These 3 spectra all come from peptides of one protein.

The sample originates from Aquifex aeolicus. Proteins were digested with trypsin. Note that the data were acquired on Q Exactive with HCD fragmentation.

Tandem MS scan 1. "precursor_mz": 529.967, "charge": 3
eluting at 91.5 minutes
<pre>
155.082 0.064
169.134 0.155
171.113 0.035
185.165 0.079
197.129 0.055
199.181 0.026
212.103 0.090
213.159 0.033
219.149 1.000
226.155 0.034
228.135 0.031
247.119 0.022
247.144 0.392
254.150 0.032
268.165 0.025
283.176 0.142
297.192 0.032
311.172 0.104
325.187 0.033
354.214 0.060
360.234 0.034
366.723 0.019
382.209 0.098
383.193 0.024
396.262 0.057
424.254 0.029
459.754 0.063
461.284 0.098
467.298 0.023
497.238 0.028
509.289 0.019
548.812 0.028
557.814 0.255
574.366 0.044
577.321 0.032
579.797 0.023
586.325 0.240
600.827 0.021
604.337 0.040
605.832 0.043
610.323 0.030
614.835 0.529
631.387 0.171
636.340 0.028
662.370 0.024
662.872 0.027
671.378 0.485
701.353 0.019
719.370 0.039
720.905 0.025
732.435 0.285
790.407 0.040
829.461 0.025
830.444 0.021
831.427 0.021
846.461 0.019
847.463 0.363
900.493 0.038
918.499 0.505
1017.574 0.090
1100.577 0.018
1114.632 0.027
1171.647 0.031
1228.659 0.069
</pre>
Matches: {"FVIGGPVADTGLTGRK": "99%"}
Peaks accounted for: 219.15: a2; 614.84: y13 2+; 918.50: y9; 671.38: y14 2+; 247.14: b2; 847.46: y8; 732.44: y7; 557.81: y11 2+; 586.33: y12 2+; 631.39: y6; 169.13: int. PV-CO; 311.17: int. GGPV; 461.28: y4; 1017.57: y10; 212.10: int. GGP; 185.17: int. VI-CO; 1228.66: b13; 155.08: int. GP; 459.75: y9 2+; 197.13: int. PV; 574.37: y5; 605.83: y13-H2O 2+; 900.49: y9-H2O; 171.11: int. IG; 325.19: int. IGGP; 213.16: int. VI; 577.32: y12-H2O 2+; 254.15: int. GPV; 1171.65: y12; 228.14: int. IGG; 548.81: y11-H2O 2+; 662.87: y14-H2O 2+ isotope; 1114.63: y11; 829.46: y8-H2O; 720.91: y15 2+; 268.17: int. PVA; 662.37: y14-H2O 2+; 383.19: int. PVAD; 830.44: y8-NH3; 366.72: y7 2+; 509.29: y10 2+

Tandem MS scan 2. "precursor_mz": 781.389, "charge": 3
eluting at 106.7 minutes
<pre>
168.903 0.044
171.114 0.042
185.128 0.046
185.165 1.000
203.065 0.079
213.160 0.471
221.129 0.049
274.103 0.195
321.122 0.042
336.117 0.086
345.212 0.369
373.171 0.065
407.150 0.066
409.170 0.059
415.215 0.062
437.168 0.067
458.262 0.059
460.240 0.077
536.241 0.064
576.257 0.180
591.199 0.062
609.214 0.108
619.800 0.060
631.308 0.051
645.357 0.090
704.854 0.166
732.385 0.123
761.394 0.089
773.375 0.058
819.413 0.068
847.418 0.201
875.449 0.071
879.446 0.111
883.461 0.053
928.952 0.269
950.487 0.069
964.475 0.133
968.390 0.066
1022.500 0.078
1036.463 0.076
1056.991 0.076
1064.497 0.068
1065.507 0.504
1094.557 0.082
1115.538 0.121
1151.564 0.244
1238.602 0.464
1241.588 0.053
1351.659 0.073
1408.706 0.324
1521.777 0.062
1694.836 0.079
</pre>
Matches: {"IVSDAYGDIGLSGGSAFSGKDPTK": "99%"}
Peaks accounted for: 185.17: a2; 1065.51: y22 2+; 213.16: b2; 1238.60: y13; 345.21: y3; 1408.71: y15; 928.95: y19 2+; 1151.56: y12; 847.42: y18 2+; 274.10: int. SDA; 704.85: y15 2+; 964.48: y20 2+; 732.39: y7; 879.45: y8; 645.36: y6; 761.39: y16 2+; 336.12: int. YGD; 1094.56: y11; 203.07: int. SD; 460.24: y4; 1056.99: y22-NH3 2+; 1351.66: y14; 950.49: y9; 437.17: int. SDAY; 373.17: int. VSDA; 1521.78: y16; 415.22: b4; 619.80: y13 2+; 631.31: b6-H2O; 171.11: int. IG

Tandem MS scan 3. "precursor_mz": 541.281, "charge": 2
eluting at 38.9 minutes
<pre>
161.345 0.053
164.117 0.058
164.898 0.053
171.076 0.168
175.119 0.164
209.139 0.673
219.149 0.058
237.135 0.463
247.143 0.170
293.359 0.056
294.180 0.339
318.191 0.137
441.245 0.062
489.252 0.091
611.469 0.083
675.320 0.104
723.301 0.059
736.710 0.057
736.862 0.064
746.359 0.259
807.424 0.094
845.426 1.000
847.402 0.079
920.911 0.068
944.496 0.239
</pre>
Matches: {"HVVAGGWAER": "99%"}
Peaks accounted for: 845.43: y8; 209.14: a2; 237.14: b2; 746.36: y7; 944.50: y9; 175.12: y1; 318.19: b3-H2O; 675.32: y6

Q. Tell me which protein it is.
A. S-adenosylmethionine synthase (metK, O67222).

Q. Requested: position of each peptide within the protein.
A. FVIGGPVADTGLTGRK (225-240), IVSDAYGDIGLSGGSAFSGKDPTK (241-264), HVVAGGWAER (279-288).

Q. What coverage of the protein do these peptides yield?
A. They cover 13% of the protein, 50 of its 376 residues.